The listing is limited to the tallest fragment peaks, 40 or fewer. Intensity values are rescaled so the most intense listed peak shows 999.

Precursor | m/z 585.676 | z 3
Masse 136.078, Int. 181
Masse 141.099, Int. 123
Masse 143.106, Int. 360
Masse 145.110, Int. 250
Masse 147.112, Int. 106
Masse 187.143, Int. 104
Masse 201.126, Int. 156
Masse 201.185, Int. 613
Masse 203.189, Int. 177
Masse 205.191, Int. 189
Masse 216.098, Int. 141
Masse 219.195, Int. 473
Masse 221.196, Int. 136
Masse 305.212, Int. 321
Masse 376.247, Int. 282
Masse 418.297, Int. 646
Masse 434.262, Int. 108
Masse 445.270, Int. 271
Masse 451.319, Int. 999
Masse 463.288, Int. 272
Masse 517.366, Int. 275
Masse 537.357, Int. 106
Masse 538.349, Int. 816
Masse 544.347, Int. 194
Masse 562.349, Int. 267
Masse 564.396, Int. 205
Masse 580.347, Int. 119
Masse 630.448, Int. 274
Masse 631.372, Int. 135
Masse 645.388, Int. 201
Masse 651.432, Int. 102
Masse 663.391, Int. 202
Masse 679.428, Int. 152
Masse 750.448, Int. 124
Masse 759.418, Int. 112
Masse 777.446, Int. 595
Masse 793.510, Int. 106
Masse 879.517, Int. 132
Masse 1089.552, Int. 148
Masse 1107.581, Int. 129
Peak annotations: 451.319: y1 +K(itraq8), 564.396: y2 +L, 679.428: y3 +D, 879.517: y5 +EA, 376.247: b1 +(itraq8)-A, 463.288: b2 +S, 562.349: b3 +V, 777.446: b5 +SQ, 445.270: b2-H2O, 544.347: b3-H2O, 631.372: b4-H2O, 759.418: b5-H2O, 305.212: intact tag
Rank 1: (itraq8)-ASVSQVEADLK(itraq8) (firm)
Chemical formula: C62[13C]14H131N19[15N]2O25; Theoretical neutral mass: 1754.0035 Da; Explained intensity: 38%; Protein match: Cytoskeleton-associated protein 4 (CKAP4, Q07065); Residues: 541-551; Taxon: Homo sapiens; Measured neutral mass: 1754.006 Da; Order not fixed by the main ion series: S4-Q5, E7-A8

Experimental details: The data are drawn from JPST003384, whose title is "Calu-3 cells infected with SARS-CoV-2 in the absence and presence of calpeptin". Organism(s): Homo sapiens. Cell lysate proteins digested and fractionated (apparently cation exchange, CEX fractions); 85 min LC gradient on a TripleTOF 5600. Recorded for this sample: strain: Calu-3; material: cells. The digesting enzyme was trypsin. Recorded on TripleTOF 5600.